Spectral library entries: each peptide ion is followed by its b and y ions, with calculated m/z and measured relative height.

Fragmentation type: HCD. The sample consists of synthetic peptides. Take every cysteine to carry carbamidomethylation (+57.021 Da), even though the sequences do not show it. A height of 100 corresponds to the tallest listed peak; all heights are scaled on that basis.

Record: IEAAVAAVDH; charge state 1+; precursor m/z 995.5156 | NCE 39
156.0768 96 y1
243.1339 75 b2
271.1037 73 y2
314.1711 100 b3
370.1721 17 y3
385.2082 41 b4
441.2092 14 y4
484.2766 7 b5
512.2463 12 y5
555.3137 6 b6
626.3508 2 b7

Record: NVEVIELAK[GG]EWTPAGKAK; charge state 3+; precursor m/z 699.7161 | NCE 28
147.1128 4 y1
214.1186 29 b2
218.1499 3 y2
286.1818 3 y6(2+)
343.1612 17 b3
403.2664 3 y4
442.2296 8 b4
494.2665 1 y9(2+)
555.3137 2 b5
571.3562 25 y6
615.3355 5 y10(2+)
650.8541 6 y11(2+)
672.4039 9 y7
684.3563 3 b6
707.3961 11 y12(2+)
771.9174 19 y13(2+)
828.4594 44 y14(2+)
858.4832 9 y8
877.9936 31 y15(2+)
942.5149 100 y16(2+)
987.5258 11 y9
992.0491 3 y17(2+)
1229.6637 5 y10
1300.7008 4 y11
1413.7849 2 y12

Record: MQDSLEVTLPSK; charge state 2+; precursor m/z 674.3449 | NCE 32
147.1128 10 y1
234.1448 10 y2
260.1064 34 b2
331.1976 100 y3
375.1333 15 b3
444.2816 16 y4
462.1653 4 b4
545.3293 21 y5
575.2494 2 b5
644.3978 17 y6
704.2920 2 b6
773.4404 24 y7
886.5244 11 y8
973.5565 18 y9
1088.5834 51 y10
1216.6420 5 y11